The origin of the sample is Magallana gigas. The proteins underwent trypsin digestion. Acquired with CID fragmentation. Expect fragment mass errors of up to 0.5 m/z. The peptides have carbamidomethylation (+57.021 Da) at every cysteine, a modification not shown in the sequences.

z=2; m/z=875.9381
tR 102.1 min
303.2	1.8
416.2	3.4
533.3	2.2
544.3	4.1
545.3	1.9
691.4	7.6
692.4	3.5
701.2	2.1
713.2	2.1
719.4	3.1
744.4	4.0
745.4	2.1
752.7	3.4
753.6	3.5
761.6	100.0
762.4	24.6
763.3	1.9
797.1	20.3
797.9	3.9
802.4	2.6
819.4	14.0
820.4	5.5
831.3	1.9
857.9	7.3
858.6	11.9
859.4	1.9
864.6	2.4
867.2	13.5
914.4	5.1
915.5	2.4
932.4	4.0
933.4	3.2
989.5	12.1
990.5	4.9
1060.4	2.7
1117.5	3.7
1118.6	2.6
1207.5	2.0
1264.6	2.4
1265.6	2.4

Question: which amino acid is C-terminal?
Arginine, i.e. R.

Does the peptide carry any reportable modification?
The answer is no.

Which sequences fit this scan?
GTAPCFQGIQFQIQR
Certainty: high

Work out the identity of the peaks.
303.2: y2, 416.2: y3, 544.3: y4, 545.3: y4 isotope, 691.4: y5, 692.4: y5 isotope, 744.4: b7-H2O, 761.6: y12++, 797.1: y13++, 819.4: y6, 820.4: y6 isotope, 867.2: precursor-H2O++, 914.4: b9-H2O, 932.4: b9, 989.5: y8, 990.5: y8 isotope, 1060.4: b10, 1117.5: y9, 1118.6: y9 isotope, 1207.5: b11, 1264.6: y10, 1265.6: y10 isotope

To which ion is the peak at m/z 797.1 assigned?
m/z 797.1 is assigned as y13++, that is, the last 13 residues (APCFQGIQFQIQR), charge 2+.

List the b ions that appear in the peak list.
b9, b10 and b11.

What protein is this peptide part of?
ADAM10 endopeptidase (CGI_10004989, K1PX12), residues 237 to 251.